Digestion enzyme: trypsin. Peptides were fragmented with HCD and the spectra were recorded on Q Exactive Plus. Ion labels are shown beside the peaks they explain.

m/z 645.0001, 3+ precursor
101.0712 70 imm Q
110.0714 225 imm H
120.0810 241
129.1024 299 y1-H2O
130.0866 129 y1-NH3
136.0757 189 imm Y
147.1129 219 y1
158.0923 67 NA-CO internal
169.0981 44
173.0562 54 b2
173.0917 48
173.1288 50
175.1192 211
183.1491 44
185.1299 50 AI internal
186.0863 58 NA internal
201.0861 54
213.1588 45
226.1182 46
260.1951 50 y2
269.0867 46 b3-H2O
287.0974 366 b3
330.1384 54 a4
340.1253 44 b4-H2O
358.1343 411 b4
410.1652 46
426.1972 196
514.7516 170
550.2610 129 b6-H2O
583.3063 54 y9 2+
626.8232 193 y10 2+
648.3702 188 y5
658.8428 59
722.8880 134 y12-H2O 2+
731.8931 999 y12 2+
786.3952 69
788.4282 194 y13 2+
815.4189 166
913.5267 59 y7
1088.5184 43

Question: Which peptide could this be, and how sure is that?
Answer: DGNAIPLSHDHKPYQLK
Match probability: 99%

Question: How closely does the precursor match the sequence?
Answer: From the calculated m/z, 645.0024, an error of -3.6 ppm follows.

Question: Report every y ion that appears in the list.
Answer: y1, y2, y5, y7, y9, y10, y12 and y13.

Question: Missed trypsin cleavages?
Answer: None.